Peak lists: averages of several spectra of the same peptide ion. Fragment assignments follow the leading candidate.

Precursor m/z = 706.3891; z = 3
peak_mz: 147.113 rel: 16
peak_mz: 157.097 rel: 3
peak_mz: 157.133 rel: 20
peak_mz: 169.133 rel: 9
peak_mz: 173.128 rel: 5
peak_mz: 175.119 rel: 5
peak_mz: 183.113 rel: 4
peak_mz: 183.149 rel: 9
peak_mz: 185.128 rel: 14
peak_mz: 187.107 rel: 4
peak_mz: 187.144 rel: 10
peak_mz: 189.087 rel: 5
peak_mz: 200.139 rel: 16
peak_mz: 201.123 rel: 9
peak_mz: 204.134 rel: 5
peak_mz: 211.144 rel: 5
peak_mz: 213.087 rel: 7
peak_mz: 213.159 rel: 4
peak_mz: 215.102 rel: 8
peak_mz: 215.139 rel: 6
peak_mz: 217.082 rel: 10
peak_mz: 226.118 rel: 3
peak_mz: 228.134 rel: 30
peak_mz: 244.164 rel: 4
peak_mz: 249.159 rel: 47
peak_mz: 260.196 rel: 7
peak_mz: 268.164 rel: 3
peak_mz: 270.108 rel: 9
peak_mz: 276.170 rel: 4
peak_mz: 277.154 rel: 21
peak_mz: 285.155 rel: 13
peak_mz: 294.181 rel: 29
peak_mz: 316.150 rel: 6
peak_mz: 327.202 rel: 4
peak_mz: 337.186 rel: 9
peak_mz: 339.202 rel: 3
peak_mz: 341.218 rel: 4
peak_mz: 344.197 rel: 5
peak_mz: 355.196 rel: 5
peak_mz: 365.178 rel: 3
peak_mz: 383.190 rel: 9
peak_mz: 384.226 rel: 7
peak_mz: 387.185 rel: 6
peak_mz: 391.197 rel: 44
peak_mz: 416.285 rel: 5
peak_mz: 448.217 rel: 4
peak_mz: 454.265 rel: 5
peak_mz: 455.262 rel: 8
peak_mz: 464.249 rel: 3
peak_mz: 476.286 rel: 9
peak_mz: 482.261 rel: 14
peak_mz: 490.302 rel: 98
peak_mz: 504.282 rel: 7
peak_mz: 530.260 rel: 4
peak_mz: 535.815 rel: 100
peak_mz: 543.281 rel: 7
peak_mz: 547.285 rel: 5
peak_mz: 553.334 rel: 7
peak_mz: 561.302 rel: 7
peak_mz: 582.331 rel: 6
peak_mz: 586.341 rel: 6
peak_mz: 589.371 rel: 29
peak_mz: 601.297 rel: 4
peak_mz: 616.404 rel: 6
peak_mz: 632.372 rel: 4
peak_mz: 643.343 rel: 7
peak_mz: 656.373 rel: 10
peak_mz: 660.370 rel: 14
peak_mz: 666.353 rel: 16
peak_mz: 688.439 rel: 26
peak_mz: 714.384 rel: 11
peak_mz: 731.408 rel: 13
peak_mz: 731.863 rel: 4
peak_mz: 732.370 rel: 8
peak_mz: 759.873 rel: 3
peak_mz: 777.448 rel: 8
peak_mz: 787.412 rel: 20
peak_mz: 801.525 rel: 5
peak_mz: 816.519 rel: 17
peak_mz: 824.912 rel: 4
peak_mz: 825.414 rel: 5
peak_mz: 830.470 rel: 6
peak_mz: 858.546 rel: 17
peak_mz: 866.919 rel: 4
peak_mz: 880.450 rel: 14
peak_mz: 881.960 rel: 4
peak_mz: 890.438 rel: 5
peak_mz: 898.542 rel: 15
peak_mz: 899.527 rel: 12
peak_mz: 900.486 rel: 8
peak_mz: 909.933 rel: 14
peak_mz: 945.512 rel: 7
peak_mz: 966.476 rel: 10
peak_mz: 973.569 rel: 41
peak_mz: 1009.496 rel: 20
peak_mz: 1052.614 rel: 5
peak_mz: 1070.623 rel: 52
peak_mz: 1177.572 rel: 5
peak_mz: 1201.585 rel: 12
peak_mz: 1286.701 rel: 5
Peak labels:
| m/z | ion |
|---|---|
| 147.113 | y1 |
| 157.097 | int GV |
| 187.107 | int VD-CO |
| 189.087 | int DT-CO |
| 213.087 | int PN(deam) |
| 213.159 | int LV |
| 215.102 | int VD |
| 217.082 | int DT |
| 228.134 | int GVA |
| 249.159 | a2 |
| 270.108 | int PN(deam)G |
| 276.170 | y2-H2O |
| 277.154 | b2 |
| 294.181 | y2 |
| 316.150 | int VDT |
| 327.202 | int GVAV |
| 341.218 | int IGVA |
| 344.197 | int PVF |
| 383.190 | int PN(deam)GL |
| 387.185 | int AVDT |
| 482.261 | int PN(deam)GLV |
| 490.302 | y4 |
| 535.815 | y10^2 |
| 586.341 | y11^2 |
| 589.371 | y5 |
| 643.343 | b6-H2O |
| 688.439 | y6 |
| 714.384 | b7-H2O |
| 801.525 | y7 |
| 858.546 | y8 |
| 973.569 | y9 |
| 1070.623 | y10 |
| 1286.701 | y12 |
Proposed peptide: YIN(deam)IGVAVDTPN(deam)GLVVPVFK
Confidence in the match: 99%
PTMs: deamidation on N3 and deamidation on N12
Calculated monoisotopic mass: 2116.1456 Da
Intensity explained: 53%
Cleavages seen: 12 of 19
Organism: Escherichia coli

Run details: Origin (species): Escherichia coli. Which fragmentation method? HCD.